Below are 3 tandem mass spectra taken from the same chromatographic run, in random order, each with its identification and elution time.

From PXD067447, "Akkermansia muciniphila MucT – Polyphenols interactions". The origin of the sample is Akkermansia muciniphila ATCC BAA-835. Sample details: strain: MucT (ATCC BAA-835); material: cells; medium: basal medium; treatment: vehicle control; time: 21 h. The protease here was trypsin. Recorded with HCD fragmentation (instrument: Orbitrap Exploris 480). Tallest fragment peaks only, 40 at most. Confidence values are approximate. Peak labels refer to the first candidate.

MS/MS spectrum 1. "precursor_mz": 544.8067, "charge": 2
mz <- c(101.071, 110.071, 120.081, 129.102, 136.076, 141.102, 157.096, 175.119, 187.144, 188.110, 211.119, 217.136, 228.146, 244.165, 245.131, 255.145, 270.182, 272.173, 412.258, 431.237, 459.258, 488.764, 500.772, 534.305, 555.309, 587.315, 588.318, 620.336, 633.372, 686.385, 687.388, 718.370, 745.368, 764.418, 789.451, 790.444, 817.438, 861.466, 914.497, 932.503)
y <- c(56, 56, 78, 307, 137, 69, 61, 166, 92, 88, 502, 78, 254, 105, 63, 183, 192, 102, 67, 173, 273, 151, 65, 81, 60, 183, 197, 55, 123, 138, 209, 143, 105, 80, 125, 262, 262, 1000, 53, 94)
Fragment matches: 175.119 is y1 +R, 272.173 is y2 +P, 534.305 is y4 +YV, 633.372 is y5 +V, 764.418 is y6 +M, 861.466 is y7 +P, 431.237 is y7^2+, 228.146 is b2 +AR, 555.309 is b5 +PMV, 718.370 is b6 +Y, 817.438 is b7 +V, 914.497 is b8 +P, 255.145 is y2-NH3, 500.772 is y8-NH3^2+, 211.119 is b2-NH3, 789.451 is a7, 459.258 is internal VYVP, 136.076 is imm Y
Top hit: ARPMVYVPR
Reliability: 0.99
Competing matches: none close
Eluted at 22.5 min

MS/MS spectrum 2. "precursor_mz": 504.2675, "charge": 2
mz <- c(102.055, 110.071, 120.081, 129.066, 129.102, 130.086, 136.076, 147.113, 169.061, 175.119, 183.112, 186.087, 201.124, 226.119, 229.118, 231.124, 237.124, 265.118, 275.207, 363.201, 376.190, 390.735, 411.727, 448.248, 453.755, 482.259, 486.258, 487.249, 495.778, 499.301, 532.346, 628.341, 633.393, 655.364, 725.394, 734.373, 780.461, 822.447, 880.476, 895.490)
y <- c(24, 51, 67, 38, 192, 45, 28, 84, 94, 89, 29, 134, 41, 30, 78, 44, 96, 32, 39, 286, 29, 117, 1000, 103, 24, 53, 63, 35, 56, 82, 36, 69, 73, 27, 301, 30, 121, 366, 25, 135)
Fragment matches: 175.119 is y1 +R, 499.301 is y5, 628.341 is y6 +E, 725.394 is y7 +P, 363.201 is y7^2+, 822.447 is y8 +P, 411.727 is y8^2+, 186.087 is b2 +GQ, 169.061 is b2-NH3, 129.066 is internal GA, 226.119 is internal QP, 102.055 is imm E
Top hit: GQPPEGAPVR
Reliability: 0.99
Competing matches: none close
Eluted at 9.8 min

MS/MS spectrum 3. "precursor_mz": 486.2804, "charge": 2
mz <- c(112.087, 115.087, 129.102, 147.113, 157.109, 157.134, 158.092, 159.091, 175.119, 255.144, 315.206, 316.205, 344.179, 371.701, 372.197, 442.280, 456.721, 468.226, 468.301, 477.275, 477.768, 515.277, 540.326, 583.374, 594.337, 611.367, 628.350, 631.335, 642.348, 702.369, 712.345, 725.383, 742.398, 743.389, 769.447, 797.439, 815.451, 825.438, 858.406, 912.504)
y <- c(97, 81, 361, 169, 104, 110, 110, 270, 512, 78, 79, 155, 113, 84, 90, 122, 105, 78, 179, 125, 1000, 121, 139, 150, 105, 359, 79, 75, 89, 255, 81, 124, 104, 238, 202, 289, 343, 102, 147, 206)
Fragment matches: 175.119 is y1 +R, 631.335 is y5, 702.369 is y6 +A, 815.451 is y7 +L, 540.326 is b5, 611.367 is b6 +A, 797.439 is b7 +W, 157.109 is y1-H2O, 158.092 is y1-NH3, 594.337 is b6-NH3, 769.447 is a7, 477.275 is parent-H2O^2+, 477.768 is parent-NH3^2+, 112.087 is imm R-NH3, 159.091 is imm W
Top hit: RLAAQAWR
Reliability: 0.99
Competing matches: none close
Eluted at 13.8 min